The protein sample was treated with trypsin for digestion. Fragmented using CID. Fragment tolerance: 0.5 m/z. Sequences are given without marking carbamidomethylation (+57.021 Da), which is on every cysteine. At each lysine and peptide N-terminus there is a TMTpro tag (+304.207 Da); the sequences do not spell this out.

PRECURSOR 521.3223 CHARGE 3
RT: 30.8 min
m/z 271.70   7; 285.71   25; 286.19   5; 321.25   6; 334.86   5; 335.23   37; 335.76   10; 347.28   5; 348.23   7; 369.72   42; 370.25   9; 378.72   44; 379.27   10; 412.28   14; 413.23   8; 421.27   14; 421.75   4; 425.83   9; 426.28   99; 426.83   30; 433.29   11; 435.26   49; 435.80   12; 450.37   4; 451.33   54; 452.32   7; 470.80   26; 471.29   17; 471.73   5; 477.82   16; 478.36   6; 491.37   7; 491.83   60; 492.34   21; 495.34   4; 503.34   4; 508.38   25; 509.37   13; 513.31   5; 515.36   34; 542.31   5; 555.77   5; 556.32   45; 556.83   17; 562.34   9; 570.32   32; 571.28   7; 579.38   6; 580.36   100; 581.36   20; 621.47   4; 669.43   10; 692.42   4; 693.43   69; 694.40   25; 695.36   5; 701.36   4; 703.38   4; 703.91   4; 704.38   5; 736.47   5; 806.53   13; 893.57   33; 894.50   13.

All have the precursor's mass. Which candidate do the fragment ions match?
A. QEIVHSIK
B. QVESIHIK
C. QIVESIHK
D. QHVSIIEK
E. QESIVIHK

Option D, QHVSIIEK. A count of matched b and y ions gives 4 for A, 5 for B, 5 for C, 15 for D and 5 for E.

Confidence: firm
Annotation:
- y1 +K, 451.33
- y2 +E, 580.36
- y3 +I, 693.43
- y3^2+, 347.28
- y4 +I, 806.53
- y5 +S, 893.57
- b1 +Q, 433.29
- b2 +H, 570.32
- b2^2+, 285.71
- b3 +V, 669.43
- b3^2+, 335.23
- b4^2+ +S, 378.72
- b5^2+ +I, 435.26
- b6^2+ +I, 491.83
- b7^2+ +E, 556.32
- y2-H2O, 562.34
- b4-H2O^2+, 369.72
- b5-H2O^2+, 426.28
- a2, 542.31
- p-H2O^3+, 515.36
- y1 13C, 452.32
- b2 13C, 571.28
- y2 13C, 581.36
- y3 13C, 694.40
- y5 13C, 894.50